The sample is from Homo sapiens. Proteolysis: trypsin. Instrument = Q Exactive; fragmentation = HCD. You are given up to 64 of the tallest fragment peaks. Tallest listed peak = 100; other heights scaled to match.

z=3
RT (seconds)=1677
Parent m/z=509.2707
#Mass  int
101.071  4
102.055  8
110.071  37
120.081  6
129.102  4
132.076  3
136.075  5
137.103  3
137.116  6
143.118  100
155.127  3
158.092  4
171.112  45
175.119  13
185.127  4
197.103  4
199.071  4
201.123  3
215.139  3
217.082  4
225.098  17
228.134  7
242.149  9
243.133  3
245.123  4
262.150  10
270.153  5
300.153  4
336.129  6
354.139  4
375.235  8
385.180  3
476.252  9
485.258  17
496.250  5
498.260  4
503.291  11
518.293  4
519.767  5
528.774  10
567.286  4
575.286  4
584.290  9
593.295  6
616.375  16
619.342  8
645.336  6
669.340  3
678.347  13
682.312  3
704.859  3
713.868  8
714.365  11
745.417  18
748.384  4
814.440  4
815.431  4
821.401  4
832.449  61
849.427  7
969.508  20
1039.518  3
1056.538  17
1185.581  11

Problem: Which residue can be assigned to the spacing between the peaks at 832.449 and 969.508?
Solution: With a residue mass of 137.059, histidine (H) matches the gap of 137.059.

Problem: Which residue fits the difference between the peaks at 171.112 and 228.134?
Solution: Observed 57.022, residue mass 57.021, matched to glycine (G).

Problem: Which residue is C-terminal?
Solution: The residue is arginine (R).

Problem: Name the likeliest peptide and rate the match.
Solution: {"VAGIESHSELQISR": "99%"}

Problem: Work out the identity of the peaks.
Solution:
175.119 → y1
262.150 → y2
375.235 → y3
503.291 → y4
616.375 → y5
745.417 → y6
832.449 → y7
969.508 → y8
485.258 → y8²⁺
1056.538 → y9
528.774 → y9²⁺
1185.581 → y10
593.295 → y10²⁺
678.347 → y12²⁺
713.868 → y13²⁺
171.112 → b2
228.134 → b3
158.092 → y1-NH3
245.123 → y2-NH3
814.440 → y7-H2O
815.431 → y7-NH3
476.252 → y8-H2O²⁺
1039.518 → y9-NH3
519.767 → y9-H2O²⁺
584.290 → y10-H2O²⁺
669.340 → y12-H2O²⁺
704.859 → y13-H2O²⁺
567.286 → b11-H2O²⁺
143.118 → a2
197.103 → SH-CO internal
199.071 → ES-H2O internal
201.123 → IS internal
215.139 → IE-CO internal
217.082 → ES internal
225.098 → SH internal
242.149 → LQ internal
243.133 → IE internal
300.153 → GIE internal
336.129 → ESH-H2O internal
354.139 → ESH internal
101.071 → Imm-Q
102.055 → Imm-E
110.071 → Imm-H
714.365 → y13²⁺ isotope

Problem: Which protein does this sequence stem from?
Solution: Nuclear mitotic apparatus protein 1 (NUMA1, Q14980), residues 856 to 869.

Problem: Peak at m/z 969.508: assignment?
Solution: The peak at m/z 969.508 comes from y8, that is, the last 8 residues (HSELQISR), charge 1+.

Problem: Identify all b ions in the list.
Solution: b2 and b3.

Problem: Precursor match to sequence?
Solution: Taking 509.2705 as the calculated m/z, the error equals +0.4 ppm.